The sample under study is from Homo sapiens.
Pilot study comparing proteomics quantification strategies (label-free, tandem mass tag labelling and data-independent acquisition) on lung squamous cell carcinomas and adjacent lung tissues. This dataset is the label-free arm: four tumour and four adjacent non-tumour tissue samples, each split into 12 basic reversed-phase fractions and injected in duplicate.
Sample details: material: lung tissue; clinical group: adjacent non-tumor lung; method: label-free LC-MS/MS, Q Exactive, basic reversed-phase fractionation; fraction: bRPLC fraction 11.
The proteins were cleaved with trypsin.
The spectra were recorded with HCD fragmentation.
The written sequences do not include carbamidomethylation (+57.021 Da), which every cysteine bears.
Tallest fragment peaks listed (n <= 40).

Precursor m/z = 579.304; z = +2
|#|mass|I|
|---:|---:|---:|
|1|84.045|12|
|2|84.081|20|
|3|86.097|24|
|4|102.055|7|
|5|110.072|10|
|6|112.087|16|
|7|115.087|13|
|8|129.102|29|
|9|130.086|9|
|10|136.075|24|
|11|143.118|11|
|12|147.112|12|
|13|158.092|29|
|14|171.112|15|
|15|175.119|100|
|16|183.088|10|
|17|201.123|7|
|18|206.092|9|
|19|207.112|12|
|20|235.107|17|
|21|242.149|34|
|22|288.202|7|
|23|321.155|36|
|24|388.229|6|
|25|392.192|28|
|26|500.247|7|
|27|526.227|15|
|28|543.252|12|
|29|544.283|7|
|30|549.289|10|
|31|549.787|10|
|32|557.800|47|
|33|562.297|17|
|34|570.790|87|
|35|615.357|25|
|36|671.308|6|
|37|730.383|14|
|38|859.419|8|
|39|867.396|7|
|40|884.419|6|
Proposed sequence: (carb)-RVEDQVNVR
Assignment confidence: 0.99
Alternatives: none in contention
Mods: carbamylation on the N-terminus
Chemical formula: C46H80N18O17
Monoisotopic mass: 1156.5949 Da
Matched intensity: 45%
From protein: Spectrin beta chain, erythrocytic (SPTB, P11277)
Taxon: Homo sapiens
Peak annotations: 175.119 [y1], 388.229 [y3], 615.357 [y5], 730.383 [y6], 859.419 [y7], 543.252 [b4], 671.308 [b5], 884.419 [b7], 158.092 [y1-NH3], 526.227 [b4-NH3], 867.396 [b7-NH3], 570.790 [prec-NH3++], 84.045 [imm(E-H2O)], 102.055 [imm(E)], 112.087 [imm(R-NH3)]